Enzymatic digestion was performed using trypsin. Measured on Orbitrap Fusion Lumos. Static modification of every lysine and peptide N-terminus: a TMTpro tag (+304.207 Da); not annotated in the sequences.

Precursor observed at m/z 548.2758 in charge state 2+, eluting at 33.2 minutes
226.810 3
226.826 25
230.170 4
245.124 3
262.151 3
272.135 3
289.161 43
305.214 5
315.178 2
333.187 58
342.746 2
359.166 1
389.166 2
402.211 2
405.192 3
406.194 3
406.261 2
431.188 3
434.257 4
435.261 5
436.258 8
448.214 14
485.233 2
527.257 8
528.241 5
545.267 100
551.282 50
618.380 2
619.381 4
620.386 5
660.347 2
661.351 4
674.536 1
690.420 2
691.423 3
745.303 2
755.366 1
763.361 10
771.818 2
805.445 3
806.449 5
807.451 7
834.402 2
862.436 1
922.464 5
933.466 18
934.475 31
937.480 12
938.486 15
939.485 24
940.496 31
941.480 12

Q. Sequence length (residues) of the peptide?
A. Residues: 7.

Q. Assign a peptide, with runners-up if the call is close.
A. MDPN[+0.9840]ASR
Assignment confidence: 0.99
Competing matches: none

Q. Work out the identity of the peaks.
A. y(2)-NH3 (245.124); y(2) (262.151); tag ion (305.214); y(3)-H2O (315.178); y(3) (333.187); y(4)-NH3 (431.188); b(1) (436.258); y(4) (448.214); y(5)-H2O (527.257); y(5)-NH3 (528.241); y(5) (545.267); b(2) (551.282); b(4) (763.361); b(5) (834.402)

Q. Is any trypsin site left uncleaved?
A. None present.

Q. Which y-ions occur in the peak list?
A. y2, y3, y4 and y5.